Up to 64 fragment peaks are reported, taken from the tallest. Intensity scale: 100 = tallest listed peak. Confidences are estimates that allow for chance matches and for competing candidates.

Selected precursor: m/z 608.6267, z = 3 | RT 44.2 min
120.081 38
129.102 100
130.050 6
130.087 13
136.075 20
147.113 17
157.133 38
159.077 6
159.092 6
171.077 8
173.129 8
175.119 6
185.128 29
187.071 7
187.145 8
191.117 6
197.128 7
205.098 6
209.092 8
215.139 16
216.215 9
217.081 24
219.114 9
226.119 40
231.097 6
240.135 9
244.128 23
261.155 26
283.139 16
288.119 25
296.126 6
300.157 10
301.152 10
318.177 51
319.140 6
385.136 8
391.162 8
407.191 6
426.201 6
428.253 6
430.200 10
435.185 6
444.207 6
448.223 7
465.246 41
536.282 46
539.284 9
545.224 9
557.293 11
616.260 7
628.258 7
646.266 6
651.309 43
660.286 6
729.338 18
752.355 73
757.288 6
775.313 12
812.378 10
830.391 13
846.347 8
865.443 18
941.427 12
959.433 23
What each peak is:
mz,ion
120.081,imm. F
129.102,y1-18
130.087,y1-17
147.113,y1
157.133,a2
159.077,internal AD-28
185.128,b2
187.071,internal AD
187.145,internal IT-28
191.117,internal AF-28
197.128,internal IT-18
205.098,internal FG
215.139,internal IT
217.081,internal DT
219.114,internal AF
231.097,internal TE
244.128,y2-17
261.155,y2
288.119,internal TDA
300.157,b3
301.152,y3-17
318.177,y3
319.140,internal FGN
391.162,internal DAFG
428.253,b4
435.185,internal TDAF
444.207,internal ADKE
448.223,y4-17
465.246,y4
536.282,y5
539.284,b5-18
557.293,b5
651.309,y6
729.338,b7
752.355,y7
812.378,b8-18
830.391,b8
865.443,y8
941.427,b9-18
959.433,b9
Best hit: LADKEGDTEITDAFGNK
Chance of being right: 0.99
Elemental formula: C77H122N20O31
Matched intensity: 78%
Cleavages seen: 14 of 16
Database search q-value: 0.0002
Observed mass: 1822.858 Da
Order not fixed by the main ion series: L1-A2, G6-D7

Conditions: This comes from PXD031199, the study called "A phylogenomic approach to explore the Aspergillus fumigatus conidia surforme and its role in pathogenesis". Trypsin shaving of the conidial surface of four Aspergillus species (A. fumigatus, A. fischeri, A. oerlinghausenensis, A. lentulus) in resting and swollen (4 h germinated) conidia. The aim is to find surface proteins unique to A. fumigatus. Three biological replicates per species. Sample conditions: material: conidial surface peptides (trypsin shaving); medium: potato dextrose agar. Proteolysis: trypsin. For these measurements the instrument was Q Exactive HF.